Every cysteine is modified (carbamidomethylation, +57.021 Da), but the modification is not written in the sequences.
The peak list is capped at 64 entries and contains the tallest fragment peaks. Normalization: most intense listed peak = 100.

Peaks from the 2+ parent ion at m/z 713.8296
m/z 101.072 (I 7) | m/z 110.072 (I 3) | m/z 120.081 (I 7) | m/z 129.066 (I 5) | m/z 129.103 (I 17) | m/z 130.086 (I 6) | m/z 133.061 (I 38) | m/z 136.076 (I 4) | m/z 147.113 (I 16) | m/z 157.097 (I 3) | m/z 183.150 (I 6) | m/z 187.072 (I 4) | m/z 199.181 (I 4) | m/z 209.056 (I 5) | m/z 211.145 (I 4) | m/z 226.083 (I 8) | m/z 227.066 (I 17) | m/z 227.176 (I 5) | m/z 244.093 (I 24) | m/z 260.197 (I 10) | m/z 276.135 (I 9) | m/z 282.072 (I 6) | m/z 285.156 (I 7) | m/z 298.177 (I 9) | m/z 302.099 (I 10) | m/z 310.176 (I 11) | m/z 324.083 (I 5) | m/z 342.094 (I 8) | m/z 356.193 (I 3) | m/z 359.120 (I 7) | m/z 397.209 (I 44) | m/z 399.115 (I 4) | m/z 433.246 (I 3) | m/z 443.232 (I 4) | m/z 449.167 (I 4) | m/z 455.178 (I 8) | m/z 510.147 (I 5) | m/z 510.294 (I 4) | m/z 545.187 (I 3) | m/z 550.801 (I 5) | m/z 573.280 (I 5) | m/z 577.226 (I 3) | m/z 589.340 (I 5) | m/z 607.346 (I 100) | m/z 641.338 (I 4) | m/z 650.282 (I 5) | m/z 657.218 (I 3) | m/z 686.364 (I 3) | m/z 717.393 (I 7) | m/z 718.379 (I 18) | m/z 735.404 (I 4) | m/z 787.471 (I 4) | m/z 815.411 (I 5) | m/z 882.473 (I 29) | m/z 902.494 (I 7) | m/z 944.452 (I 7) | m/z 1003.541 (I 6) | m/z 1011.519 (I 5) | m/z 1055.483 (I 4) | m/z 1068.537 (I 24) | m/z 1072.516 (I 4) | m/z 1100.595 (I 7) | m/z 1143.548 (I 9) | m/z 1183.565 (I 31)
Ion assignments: y1 +K = 147.113; y2 +Y = 310.176; y3 +S = 397.209; y4 +I = 510.294; y5 +P = 607.346; y6 +Q = 735.404; y7 +F = 882.473; y8 +E = 1011.519; y9 +G = 1068.537; y10 +N(deam) = 1183.565; b2 +DQ = 244.093; b3 +N(deam) = 359.120; b5 +GE = 545.187; y1-H2O = 129.103; y1-NH3 = 130.086; y5-H2O = 589.340; y6-H2O = 717.393; y6-NH3 = 718.379; b2-H2O = 226.083; b2-NH3 = 227.066; b3-NH3 = 342.094; b4-NH3 = 399.115; PI-CO internal = 183.150; GE internal = 187.072; PI internal = 211.145; FQ internal = 276.135; PIS internal = 298.177; N(deam)GE internal = 302.099; N(deam)GEF internal = 449.167; immonium Q = 101.072; immonium F = 120.081; immonium Y = 136.076
Call: DQN(deam)GEFQPISYK
Posterior probability: 0.99
Modifications: deamidation on N3
Formula: C63H91N15O23
Calculated mass: 1425.6412 Da
Order not shown by the fragments: D1-Q2

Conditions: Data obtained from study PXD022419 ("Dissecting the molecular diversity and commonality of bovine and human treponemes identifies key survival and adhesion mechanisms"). The sample: organism: Treponema phagedenis; material: cell pellet. Protease used: trypsin. MS used: Q Exactive.